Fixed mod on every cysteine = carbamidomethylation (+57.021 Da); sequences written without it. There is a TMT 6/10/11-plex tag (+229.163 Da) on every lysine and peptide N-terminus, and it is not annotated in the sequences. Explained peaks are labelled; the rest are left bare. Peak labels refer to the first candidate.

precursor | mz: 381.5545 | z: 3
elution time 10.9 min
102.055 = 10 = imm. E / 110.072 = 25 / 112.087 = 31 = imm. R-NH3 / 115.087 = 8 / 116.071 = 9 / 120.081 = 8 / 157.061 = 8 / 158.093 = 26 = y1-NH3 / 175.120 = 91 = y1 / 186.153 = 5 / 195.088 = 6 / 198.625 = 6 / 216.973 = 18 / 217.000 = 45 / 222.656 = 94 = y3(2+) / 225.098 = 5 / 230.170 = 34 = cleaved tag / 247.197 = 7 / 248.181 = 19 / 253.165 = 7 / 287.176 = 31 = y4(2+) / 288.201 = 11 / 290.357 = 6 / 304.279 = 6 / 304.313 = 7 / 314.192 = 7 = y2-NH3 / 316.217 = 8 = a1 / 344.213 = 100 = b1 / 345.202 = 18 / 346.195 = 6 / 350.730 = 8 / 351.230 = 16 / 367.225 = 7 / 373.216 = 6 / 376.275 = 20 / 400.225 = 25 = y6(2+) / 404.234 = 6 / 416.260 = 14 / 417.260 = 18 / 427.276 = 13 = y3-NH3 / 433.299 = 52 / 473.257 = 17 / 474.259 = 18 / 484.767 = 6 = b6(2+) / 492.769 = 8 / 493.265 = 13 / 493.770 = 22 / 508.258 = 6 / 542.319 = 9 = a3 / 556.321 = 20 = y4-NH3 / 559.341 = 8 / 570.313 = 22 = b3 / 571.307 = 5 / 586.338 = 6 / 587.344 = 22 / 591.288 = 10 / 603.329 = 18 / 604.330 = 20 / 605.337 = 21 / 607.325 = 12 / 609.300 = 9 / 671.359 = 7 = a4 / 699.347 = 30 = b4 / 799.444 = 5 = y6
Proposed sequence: NPEEIRR - 0.80
Precursor neutral mass: 1141.642 Da

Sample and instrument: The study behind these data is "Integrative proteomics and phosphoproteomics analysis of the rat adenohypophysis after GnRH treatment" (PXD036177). The sample material stems from Rattus norvegicus. Experimental condition: material: adenohypophysis; multiplexed conditions: negative control and GnRH (gonadorelin) treated. Enzyme: trypsin. Spectra were recorded on Q Exactive HF using HCD fragmentation.